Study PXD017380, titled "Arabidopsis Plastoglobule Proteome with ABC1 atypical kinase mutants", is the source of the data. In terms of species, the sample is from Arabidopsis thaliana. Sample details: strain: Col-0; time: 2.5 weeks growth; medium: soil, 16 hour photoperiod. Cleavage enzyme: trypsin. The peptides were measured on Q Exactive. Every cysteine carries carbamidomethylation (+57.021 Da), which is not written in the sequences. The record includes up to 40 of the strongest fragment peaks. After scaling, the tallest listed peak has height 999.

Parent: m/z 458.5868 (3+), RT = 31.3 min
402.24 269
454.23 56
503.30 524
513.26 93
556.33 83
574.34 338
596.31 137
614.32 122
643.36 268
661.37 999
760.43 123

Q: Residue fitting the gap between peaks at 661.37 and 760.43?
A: That is a gap of 99.06, so it matches valine (V) (residue mass 99.07).

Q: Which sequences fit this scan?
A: {"AAIQETVSATLNR": "99%"}

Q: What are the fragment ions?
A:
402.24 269 y3
454.23 56 n/a
503.30 524 y4
513.26 93 b5
556.33 83 y5-18
574.34 338 y5
596.31 137 b6-18
614.32 122 b6
643.36 268 y6-18
661.37 999 y6
760.43 123 y7

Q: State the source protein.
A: Photosystem II stability/assembly factor HCF136, chloroplastic (HCF136, O82660), residues 221 to 233 (shared; other genes: 3).

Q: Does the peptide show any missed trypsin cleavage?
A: Count: 0.

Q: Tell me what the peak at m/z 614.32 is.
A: The peak at m/z 614.32 is the ion b6, which here means the first 6 residues (AAIQET), charge 1+.

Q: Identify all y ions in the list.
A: y3, y4, y5, y6 and y7.